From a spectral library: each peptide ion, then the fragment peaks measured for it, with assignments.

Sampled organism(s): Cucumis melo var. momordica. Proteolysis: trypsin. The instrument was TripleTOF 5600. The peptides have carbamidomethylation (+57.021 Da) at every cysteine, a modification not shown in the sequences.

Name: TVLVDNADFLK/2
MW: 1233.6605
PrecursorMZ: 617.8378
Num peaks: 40
101.072 33
104.053 18
120.083 28
129.104 33
130.068 84
136.074 35
147.112 46 y1
159.092 57
170.060 18
173.129 629 a2
185.163 99 internal VL-28
197.128 29
201.124 463 b2
213.160 48 internal VL
244.165 130
261.161 22 internal FL
314.207 148 b3
343.235 28
357.251 26
407.267 42 y3
483.229 57
522.288 86 y4
533.264 18
563.213 18
642.320 22
651.335 32
662.277 21
669.309 89
676.284 21
707.371 92 y6
777.386 29
782.387 35
783.394 42
822.399 684 y7
862.489 18
896.439 60
921.466 541 y8
1034.551 999 y9
1355.666 35
1582.771 18
Probability correct: 99%

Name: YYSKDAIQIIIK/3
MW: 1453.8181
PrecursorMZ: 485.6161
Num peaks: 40
120.081 283
129.104 307 y1-18
130.077 166
136.077 999 immonium Y
147.113 201 y1
175.120 65
199.178 187
216.135 57 internal SK
227.175 95 internal II
229.120 55
233.163 59
260.198 179 y2
299.140 290 a2
327.139 72 b2
331.161 62 internal SKD
335.149 73
373.283 138 y3
383.226 200
446.263 83
487.284 67
521.334 61 y9^2+
526.259 66
559.347 267
565.258 69
575.298 56
597.399 125 y5-17
614.424 281 y5
646.388 181 y11^2+
685.425 104
695.392 57
728.330 132 b6
756.426 64
768.415 77
798.545 103 y7
841.411 82 b7
858.474 103
913.566 182 y8
969.479 56 b8
971.556 72
1128.698 214 y10
Probability correct: 99%